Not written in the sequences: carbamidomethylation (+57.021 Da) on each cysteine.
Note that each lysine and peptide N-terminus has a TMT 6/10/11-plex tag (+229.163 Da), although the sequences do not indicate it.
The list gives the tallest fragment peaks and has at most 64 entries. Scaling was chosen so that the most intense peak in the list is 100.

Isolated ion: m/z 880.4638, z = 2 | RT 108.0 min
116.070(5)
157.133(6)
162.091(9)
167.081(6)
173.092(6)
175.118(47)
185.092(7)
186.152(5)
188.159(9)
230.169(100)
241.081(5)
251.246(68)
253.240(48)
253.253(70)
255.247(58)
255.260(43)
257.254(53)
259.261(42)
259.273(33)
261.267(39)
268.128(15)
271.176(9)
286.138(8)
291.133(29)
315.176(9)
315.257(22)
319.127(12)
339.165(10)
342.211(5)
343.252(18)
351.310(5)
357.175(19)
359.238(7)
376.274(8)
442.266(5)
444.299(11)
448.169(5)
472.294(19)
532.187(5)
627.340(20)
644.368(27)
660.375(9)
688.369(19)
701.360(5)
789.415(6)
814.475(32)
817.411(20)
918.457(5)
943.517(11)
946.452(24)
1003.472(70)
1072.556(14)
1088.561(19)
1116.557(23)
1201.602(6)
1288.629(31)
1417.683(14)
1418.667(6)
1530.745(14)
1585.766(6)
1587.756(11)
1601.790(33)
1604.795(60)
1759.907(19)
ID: LESEEEGIPSTAIR
Match confidence: firm, 99%
Next best: -
Modified residues: only the fixed ones
Error: -4.1 ppm
Matched intensity: 46%
Bond coverage: 10 of 13
Neutral mass: 1758.913 Da
Order taken from the database: P9-T11, A12-I13
Assigned peaks: 230.169 = cleaved tag | 1003.472 = b7 | 175.118 = y1 | 814.475 = y8 | 1288.629 = y12 | 644.368 = y6 | 946.452 = b6 | 1116.557 = b8 | 315.257 = a1 | 817.411 = b5 | 627.340 = y6-NH3 | 357.175 = PSTA internal | 688.369 = b4 | 1088.561 = a8 | 472.294 = b2 | 343.252 = b1 | 268.128 = PST-H2O internal | 1417.683 = y13 | 1072.556 = y10 | 444.299 = a2 | 943.517 = y9 | 660.375 = a4 | 271.176 = y2-NH3 | 286.138 = PST internal | 359.238 = y3 | 789.415 = a5 | 1201.602 = y11 | 918.457 = a6 | 342.211 = y3-NH3

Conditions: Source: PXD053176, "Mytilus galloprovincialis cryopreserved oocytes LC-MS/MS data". Material from Mytilus galloprovincialis was analysed. Conditions of this sample: material: oocytes; multiplexed conditions: seawater control, DMSO 1.5 M, ethylene glycol 1.5 M, each cryoprotectant with flash freezing or monitored slow freezing; fraction: 1. Protease used: trypsin. For these measurements the instrument was LTQ Orbitrap Elite.